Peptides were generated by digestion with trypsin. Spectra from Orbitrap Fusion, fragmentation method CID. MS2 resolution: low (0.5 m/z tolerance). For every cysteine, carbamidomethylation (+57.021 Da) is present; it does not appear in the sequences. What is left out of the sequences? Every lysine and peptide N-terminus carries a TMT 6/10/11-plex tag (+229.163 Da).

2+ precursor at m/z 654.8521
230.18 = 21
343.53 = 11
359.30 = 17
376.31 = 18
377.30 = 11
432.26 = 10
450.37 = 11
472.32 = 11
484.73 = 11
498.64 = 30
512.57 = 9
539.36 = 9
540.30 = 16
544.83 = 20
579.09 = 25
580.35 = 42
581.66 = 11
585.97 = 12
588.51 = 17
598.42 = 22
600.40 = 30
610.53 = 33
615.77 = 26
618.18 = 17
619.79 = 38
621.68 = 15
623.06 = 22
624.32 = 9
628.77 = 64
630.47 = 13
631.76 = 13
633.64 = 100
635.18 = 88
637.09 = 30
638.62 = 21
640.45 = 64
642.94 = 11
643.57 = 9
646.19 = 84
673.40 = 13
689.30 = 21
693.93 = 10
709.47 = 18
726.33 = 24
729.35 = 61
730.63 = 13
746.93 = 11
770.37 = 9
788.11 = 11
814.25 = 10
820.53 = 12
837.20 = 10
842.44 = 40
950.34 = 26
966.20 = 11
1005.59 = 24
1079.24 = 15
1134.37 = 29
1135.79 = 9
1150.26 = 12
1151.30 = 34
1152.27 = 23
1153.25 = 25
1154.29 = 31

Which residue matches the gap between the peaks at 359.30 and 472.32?
That is a gap of 113.02, so it matches leucine or isoleucine (L/I) (residue mass 113.08).

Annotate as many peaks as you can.
580.35 = y4, 709.47 = y5, 837.20 = y6, 950.34 = y7, 359.30 = b1, 472.32 = b2, 600.40 = b3, 729.35 = b4, 842.44 = b5, 1005.59 = b6, 1134.37 = b7, 646.19 = precursor-H2O^2

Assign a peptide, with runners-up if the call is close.
1) ELQELYER: very strong

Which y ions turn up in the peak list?
y4, y5, y6 and y7.